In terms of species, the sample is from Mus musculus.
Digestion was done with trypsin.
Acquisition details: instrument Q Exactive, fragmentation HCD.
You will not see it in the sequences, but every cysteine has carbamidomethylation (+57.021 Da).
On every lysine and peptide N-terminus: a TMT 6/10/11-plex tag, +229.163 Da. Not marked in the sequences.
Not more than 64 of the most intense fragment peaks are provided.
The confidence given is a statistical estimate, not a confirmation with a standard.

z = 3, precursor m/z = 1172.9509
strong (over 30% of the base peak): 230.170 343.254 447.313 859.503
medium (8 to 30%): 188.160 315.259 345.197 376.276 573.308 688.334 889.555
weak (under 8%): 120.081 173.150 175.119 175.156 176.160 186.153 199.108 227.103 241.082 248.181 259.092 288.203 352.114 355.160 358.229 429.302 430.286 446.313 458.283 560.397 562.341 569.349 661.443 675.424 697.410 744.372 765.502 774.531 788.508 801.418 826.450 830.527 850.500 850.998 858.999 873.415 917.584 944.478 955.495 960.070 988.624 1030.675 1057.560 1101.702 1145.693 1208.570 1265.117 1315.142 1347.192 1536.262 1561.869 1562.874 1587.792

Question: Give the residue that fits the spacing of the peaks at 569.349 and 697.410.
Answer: The gap is 128.061, which matches glutamine (Q), residue mass 128.059.

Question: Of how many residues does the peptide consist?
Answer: Residues: 24.

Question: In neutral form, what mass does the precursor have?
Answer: 3515.831 Da, obtained as 3 × (m/z − 1.00728).

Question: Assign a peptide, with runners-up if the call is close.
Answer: LPEQEEEEEEEEEEKALVTLLDAK, near certain, 99%

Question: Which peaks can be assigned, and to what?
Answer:
| m/z | ion |
|---|---|
| 230.170 | tag ion |
| 315.259 | a1 |
| 343.254 | b1 |
| 355.160 | internal PEQ |
| 376.276 | y1 |
| 429.302 | y2-H2O |
| 430.286 | y2-NH3 |
| 447.313 | y2 |
| 562.341 | y3 |
| 569.349 | b3 |
| 675.424 | y4 |
| 697.410 | b4 |
| 765.502 | y10++ |
| 788.508 | y5 |
| 826.450 | b5 |
| 889.555 | y6 |
| 955.495 | b6 |
| 988.624 | y7 |
| 1101.702 | y8 |
| 1208.570 | b16++ |
| 1265.117 | b17++ |
| 1587.792 | y23++ |

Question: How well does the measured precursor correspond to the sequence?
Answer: From the calculated m/z, 1172.9482, an error of +2.3 ppm follows.